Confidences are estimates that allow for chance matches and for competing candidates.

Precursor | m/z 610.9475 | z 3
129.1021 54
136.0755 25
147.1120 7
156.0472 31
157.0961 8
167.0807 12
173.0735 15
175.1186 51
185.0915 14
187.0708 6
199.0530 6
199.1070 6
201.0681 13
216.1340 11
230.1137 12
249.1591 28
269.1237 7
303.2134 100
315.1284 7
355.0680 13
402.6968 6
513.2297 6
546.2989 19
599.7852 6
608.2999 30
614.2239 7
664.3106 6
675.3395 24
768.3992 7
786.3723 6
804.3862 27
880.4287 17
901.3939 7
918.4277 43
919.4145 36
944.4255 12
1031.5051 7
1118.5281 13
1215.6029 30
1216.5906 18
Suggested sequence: CPTQGEPSLNEEQDKR (confident, 99%)
Modifications: none; Molecular formula: C73H119N23O30S; Explained intensity: 63%; Neutral mass: 1829.821 Da; Order not fixed by the main ion series: C1-P2, T3-E6, Q13-D14
Identified fragments: y2 (303.2134); y1 (175.1186); y7 (918.4277); y10 (1215.6029); y10 2+ (608.2999); y6 (804.3862); y5 (675.3395); y4 (546.2989); a2 (173.0735); internal-PS (185.0915); y9 (1118.5281); b2 (201.0681); internal-TQ (230.1137); internal-PS-H2O (167.0807); internal-PS-CO (157.0961); y8 (1031.5051); internal-QGE (315.1284); y7-NH3 (901.3939); y6 2+ (402.6968); internal-GE (187.0708); internal-PT (199.1070); y10-NH3 2+ (599.7852); y6-H2O (786.3723); y11-NH3 2+ (664.3106); internal-PTQGE (513.2297)

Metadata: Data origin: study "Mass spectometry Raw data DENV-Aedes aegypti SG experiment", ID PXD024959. Organisms in this study: Aedes aegypti and Dengue virus. Peptides were produced with trypsin as the protease.